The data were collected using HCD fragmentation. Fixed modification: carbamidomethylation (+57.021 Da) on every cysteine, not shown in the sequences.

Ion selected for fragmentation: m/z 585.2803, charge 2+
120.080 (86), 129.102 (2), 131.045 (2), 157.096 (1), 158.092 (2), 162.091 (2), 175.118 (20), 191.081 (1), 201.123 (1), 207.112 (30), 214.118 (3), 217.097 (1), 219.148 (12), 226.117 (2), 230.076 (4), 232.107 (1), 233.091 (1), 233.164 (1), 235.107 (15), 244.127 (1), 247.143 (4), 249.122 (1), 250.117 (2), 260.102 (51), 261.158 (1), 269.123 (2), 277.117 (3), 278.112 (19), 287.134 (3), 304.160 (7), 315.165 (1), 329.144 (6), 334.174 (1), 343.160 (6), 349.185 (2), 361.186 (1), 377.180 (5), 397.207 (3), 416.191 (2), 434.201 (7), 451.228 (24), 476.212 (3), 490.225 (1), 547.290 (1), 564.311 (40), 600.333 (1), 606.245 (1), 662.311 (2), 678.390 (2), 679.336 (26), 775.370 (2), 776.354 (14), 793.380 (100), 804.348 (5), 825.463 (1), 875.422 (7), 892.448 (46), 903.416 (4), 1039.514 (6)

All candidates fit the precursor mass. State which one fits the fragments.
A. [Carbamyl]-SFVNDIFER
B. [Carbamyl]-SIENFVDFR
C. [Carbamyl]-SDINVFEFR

(A)

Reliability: confident, 99%
Fragment ions:
mz,ion
175.118,y1
304.160,y2
451.228,y3
564.311,y4
679.336,y5
793.380,y6
892.448,y7
1039.514,y8
131.045,b1
278.112,b2
377.180,b3
606.245,b5
158.092,y1-NH3
287.134,y2-NH3
434.201,y3-NH3
547.290,y4-NH3
662.311,y5-NH3
775.370,y6-H2O
776.354,y6-NH3
875.422,y7-NH3
260.102,b2-H2O
250.117,a2
349.185,a3
214.118,internal VN
219.148,internal FV-CO
230.076,internal ND
233.164,internal IF-CO
247.143,internal FV
249.122,internal FE-CO
261.158,internal IF
277.117,internal FE
329.144,internal VND
343.160,internal NDI
361.186,internal FVN
476.212,internal FVND
490.225,internal NDIF
120.080,immonium F